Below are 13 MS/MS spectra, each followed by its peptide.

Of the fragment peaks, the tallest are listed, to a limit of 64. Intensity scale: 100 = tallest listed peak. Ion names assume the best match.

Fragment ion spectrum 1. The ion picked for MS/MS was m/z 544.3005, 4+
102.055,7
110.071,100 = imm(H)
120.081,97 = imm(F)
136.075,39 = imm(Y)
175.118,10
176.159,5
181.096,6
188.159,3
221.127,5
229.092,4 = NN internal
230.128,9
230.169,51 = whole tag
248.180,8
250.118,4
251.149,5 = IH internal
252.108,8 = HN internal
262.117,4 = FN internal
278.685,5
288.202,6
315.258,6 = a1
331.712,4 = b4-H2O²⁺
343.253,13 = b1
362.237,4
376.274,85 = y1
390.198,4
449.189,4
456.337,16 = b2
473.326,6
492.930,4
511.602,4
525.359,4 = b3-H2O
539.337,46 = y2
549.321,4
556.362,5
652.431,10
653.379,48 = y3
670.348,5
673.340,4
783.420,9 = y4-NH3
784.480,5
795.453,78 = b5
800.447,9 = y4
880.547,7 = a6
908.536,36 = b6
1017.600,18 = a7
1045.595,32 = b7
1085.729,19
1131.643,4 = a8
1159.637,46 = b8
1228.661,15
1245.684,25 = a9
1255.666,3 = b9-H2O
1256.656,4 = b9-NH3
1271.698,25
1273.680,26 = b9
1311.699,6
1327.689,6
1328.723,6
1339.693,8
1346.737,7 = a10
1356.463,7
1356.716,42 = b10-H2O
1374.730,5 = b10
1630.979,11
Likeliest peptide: [+229.1629]-LISHDIHNNTFNYK[+229.1629]
Certainty: 99%
Formula: C93[13C]8H154N24[15N]2O27; Explained intensity: 79%; Order taken from the database: S3-D5

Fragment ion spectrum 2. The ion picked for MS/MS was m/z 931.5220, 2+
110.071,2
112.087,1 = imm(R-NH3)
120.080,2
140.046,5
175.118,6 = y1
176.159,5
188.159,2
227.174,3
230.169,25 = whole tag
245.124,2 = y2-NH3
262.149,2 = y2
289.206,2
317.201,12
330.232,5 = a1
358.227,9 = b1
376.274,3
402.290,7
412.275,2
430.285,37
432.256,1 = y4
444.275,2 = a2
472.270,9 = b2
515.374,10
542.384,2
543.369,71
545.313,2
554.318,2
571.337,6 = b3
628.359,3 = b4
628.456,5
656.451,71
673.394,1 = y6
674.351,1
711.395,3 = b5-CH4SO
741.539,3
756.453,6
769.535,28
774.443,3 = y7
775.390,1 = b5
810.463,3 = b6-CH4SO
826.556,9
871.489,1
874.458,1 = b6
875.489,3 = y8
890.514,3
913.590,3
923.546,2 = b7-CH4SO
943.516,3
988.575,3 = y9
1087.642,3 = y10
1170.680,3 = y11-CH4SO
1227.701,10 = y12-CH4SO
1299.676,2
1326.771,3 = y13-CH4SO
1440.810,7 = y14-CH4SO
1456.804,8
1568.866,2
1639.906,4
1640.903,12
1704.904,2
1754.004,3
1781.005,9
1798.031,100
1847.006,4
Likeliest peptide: [+229.1629]-QNVGM[+15.9949]VITTLQAVSR
Certainty: 90%
Formula: C76[13C]4H141N22[15N]O25S; Explained intensity: 21%; Organism: Nematostella vectensis; Order taken from the database: L10-Q11, A12-V13

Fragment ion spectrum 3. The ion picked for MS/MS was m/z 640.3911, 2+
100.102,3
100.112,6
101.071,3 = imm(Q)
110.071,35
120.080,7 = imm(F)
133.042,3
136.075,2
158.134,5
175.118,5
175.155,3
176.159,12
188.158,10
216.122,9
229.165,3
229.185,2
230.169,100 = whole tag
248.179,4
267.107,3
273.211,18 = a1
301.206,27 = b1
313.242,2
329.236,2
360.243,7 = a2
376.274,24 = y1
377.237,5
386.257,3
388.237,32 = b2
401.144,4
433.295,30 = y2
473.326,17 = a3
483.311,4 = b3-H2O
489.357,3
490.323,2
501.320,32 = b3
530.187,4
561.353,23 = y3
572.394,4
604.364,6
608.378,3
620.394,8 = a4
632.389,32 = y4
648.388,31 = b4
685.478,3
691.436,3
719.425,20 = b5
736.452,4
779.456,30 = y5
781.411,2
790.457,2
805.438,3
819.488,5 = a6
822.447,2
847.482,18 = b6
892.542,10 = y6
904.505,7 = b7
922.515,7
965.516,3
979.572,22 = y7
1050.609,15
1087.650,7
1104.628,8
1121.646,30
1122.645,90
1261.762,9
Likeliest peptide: [+229.1629]-ASLFAQGK[+229.1629]
Certainty: 99%
Formula: C53[13C]8H100N12[15N]2O15; Explained intensity: 60%; Organism: Nematostella vectensis; Order taken from the database: none

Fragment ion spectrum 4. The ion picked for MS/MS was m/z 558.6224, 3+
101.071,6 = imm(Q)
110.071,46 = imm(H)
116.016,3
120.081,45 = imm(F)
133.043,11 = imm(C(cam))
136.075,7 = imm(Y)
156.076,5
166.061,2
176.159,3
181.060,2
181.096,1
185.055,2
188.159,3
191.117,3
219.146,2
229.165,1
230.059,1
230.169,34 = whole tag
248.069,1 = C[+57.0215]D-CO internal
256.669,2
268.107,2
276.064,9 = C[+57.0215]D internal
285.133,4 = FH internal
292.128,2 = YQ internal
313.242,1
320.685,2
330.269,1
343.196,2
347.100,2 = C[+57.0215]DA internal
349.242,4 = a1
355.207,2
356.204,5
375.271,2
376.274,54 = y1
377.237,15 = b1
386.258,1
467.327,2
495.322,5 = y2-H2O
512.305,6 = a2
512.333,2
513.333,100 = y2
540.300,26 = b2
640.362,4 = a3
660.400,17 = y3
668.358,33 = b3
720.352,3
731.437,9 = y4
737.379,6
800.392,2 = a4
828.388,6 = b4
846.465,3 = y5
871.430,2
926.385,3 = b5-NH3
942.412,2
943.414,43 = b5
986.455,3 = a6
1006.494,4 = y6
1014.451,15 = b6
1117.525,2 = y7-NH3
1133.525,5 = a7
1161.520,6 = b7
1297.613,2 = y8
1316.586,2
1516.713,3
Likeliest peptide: [+229.1629]-FYQC[+57.0215]DAFHK[+229.1629]
Certainty: 99%
Formula: C72[13C]8H114N16[15N]2O19S; Explained intensity: 88%; Order taken from the database: none

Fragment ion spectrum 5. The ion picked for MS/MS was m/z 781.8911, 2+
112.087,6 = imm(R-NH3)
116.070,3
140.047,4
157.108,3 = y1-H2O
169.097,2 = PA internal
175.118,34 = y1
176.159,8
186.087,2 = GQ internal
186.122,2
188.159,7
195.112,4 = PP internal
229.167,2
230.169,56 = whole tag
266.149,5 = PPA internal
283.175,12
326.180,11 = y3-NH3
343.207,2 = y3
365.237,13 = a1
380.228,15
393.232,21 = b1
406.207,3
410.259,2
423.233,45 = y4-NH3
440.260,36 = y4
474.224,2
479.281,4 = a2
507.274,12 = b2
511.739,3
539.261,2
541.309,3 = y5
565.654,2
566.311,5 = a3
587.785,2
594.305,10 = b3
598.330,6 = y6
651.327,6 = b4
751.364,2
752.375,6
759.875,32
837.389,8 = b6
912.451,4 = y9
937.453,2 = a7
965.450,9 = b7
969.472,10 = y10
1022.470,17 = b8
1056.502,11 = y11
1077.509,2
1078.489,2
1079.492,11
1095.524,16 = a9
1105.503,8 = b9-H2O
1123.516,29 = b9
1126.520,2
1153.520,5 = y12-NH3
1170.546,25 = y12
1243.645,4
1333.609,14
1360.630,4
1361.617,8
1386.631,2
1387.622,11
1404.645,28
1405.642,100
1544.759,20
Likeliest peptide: [+229.1629]-YNSGEGQGTPPAR
Certainty: 99%
Formula: C63[13C]4H104N19[15N]O23; Explained intensity: 57%; Organism: Nematostella vectensis; Order taken from the database: E5-G6, P11-A12

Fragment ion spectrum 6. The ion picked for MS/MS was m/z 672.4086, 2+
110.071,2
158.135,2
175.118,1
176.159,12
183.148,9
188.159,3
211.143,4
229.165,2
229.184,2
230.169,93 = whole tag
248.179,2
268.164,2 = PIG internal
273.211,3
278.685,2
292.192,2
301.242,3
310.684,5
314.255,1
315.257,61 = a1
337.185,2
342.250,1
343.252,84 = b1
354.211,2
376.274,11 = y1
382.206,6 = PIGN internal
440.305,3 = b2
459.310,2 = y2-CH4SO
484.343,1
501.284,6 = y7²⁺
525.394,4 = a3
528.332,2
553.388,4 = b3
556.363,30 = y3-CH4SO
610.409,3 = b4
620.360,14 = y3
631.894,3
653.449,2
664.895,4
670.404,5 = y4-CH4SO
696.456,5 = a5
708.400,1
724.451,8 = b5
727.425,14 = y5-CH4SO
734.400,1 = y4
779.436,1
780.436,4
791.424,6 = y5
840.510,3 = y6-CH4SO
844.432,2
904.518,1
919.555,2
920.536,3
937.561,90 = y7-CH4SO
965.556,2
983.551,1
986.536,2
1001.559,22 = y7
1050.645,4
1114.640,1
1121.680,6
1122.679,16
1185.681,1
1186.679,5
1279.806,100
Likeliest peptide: [+229.1629]-IPIGNPM[+15.9949]K[+229.1629]
Certainty: 99%
Formula: C55[13C]8H108N12[15N]2O15S; Explained intensity: 68%; Organism: Nematostella vectensis; Order taken from the database: P6-M7

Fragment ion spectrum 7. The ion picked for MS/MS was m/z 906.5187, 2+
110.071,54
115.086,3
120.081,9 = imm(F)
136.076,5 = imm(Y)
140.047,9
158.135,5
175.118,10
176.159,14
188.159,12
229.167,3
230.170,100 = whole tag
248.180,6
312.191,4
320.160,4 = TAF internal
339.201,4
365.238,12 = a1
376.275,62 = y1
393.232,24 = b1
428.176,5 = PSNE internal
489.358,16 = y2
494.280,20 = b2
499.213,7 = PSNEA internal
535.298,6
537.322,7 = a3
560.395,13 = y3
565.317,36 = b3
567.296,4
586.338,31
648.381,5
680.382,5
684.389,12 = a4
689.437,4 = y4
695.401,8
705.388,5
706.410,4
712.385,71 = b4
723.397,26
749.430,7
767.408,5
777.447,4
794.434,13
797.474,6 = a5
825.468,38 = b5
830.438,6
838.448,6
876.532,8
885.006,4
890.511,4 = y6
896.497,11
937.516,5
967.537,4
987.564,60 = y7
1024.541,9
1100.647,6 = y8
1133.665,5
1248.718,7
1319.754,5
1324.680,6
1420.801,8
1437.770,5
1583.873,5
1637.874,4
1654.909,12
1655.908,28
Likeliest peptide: [+229.1629]-YTAFIPSNEAIK[+229.1629]
Certainty: 99%
Formula: C79[13C]8H136N16[15N]2O23; Explained intensity: 58%; Organism: Nematostella vectensis; Order taken from the database: S7-N8

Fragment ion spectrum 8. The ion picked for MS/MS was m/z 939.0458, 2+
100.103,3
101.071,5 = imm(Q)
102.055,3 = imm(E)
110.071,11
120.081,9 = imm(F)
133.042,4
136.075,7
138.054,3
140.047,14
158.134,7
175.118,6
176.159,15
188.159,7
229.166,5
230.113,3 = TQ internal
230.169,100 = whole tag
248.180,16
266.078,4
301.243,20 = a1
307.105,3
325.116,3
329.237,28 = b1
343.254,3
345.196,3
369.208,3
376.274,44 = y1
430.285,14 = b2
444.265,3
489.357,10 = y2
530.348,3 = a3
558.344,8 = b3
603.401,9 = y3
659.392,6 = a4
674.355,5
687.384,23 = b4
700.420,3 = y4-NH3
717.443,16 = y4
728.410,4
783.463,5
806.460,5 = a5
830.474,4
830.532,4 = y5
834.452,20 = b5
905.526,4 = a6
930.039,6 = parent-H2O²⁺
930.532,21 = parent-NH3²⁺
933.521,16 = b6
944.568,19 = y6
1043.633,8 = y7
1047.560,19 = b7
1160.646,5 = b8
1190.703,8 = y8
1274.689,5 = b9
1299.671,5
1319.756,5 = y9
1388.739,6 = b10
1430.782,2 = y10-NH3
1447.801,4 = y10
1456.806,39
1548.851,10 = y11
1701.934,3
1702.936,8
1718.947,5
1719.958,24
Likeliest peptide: [+229.1629]-VTQEFVNINNLK[+229.1629]
Certainty: 99%
Formula: C79[13C]8H143N19[15N]2O24; Explained intensity: 68%; Organism: Nematostella vectensis; Order taken from the database: none

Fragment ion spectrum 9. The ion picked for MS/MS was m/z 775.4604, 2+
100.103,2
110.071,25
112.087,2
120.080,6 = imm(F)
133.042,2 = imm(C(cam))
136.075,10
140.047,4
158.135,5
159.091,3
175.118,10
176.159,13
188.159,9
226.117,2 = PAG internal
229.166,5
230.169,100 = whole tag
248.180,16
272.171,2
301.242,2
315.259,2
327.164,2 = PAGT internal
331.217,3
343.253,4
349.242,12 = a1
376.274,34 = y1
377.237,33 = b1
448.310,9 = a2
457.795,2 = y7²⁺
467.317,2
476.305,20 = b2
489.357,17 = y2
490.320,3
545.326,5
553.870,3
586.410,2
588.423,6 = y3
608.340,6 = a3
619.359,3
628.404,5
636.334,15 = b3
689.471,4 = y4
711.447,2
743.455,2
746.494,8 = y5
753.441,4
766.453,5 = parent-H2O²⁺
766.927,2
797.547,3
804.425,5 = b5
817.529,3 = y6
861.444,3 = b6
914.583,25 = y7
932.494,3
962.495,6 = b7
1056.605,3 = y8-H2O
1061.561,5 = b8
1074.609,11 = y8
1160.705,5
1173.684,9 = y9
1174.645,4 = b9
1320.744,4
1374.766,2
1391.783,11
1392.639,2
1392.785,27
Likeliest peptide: [+229.1629]-FVC[+57.0215]PAGTVLK[+229.1629]
Certainty: 99%
Formula: C66[13C]8H122N14[15N]2O17S; Explained intensity: 64%; Order taken from the database: none

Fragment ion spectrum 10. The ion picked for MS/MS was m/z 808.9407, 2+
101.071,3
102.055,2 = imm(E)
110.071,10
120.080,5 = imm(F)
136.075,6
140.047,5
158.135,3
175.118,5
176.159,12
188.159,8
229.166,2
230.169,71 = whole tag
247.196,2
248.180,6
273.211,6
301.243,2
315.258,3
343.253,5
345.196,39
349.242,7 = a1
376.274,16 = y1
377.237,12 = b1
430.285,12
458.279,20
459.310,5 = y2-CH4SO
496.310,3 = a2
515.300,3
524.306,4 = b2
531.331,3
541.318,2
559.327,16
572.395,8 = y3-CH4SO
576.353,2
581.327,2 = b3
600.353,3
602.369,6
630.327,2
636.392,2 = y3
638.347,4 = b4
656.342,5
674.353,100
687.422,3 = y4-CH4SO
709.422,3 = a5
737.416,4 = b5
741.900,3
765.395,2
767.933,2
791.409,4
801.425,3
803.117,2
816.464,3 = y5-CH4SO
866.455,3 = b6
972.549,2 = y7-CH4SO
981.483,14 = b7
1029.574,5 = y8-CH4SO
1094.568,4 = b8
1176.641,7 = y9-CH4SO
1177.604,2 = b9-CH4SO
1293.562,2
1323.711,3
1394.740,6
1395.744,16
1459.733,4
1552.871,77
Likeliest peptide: [+229.1629]-FFGGVEDLM[+15.9949]K[+229.1629]
Certainty: 90%
Formula: C69[13C]8H119N13[15N]2O20S; Explained intensity: 32%; Order taken from the database: none

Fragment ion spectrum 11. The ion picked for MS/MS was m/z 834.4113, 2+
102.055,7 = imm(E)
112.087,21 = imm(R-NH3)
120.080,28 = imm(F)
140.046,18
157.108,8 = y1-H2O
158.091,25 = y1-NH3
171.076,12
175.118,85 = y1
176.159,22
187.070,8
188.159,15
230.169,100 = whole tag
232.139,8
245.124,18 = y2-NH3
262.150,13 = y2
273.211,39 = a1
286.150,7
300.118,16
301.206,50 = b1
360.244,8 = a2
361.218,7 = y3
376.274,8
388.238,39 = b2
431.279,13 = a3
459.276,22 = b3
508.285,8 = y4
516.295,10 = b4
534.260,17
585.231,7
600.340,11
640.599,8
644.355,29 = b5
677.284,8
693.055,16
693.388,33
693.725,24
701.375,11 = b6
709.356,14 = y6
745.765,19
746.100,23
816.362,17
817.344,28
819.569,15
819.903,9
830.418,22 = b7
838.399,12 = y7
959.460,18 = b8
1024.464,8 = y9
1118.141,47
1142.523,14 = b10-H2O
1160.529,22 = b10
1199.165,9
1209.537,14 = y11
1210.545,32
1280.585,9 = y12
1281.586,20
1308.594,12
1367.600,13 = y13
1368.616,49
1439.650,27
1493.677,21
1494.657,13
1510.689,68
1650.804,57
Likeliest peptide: [+229.1629]-ASAGQGEENSFVSR
Certainty: 99%
Formula: C66[13C]4H111N20[15N]O26; Explained intensity: 49%; Order taken from the database: N9-S10

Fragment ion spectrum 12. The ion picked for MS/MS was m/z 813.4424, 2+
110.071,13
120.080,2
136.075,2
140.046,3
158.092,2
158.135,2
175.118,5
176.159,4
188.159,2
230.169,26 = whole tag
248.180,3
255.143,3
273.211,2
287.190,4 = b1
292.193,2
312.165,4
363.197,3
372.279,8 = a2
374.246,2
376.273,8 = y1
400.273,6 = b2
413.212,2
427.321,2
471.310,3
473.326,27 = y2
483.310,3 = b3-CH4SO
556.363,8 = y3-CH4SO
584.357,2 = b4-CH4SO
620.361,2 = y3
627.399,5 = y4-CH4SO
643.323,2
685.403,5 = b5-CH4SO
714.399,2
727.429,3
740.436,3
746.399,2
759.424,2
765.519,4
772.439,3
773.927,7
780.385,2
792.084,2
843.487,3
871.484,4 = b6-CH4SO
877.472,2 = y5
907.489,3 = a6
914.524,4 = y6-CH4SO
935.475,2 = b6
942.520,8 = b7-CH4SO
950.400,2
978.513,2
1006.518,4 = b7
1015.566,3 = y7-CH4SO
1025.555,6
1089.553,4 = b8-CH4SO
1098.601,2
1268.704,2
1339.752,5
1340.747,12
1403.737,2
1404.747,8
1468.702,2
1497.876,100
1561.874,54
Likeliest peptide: [+229.1629]-GLM[+15.9949]TTWAM[+15.9949]PK[+229.1629]
Certainty: 99%
Formula: C67[13C]8H122N14[15N]2O19S2; Explained intensity: 32%; Organism: Nematostella vectensis; Order taken from the database: M3-T5

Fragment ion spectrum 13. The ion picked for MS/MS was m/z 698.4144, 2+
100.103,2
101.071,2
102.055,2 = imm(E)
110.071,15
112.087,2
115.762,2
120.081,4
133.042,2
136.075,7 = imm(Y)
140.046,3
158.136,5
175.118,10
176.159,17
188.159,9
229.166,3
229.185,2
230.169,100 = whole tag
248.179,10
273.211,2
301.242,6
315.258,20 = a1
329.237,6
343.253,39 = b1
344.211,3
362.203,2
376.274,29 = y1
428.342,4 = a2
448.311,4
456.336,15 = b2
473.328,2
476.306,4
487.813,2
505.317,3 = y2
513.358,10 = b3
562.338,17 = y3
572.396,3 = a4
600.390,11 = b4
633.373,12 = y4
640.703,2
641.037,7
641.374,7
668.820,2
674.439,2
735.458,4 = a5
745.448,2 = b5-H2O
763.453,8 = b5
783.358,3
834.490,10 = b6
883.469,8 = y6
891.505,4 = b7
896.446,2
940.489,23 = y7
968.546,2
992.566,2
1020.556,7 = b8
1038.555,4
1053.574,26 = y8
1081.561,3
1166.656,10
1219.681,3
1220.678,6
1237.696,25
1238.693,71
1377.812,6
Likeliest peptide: [+229.1629]-LLGSYAGEK[+229.1629]
Certainty: 99%
Formula: C58[13C]8H108N12[15N]2O18; Explained intensity: 57%; Organism: Nematostella vectensis; Order taken from the database: none

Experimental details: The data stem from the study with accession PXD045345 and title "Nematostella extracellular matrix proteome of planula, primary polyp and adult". The sample was obtained from Nematostella vectensis. The protease here was trypsin. Instrument | Q Exactive.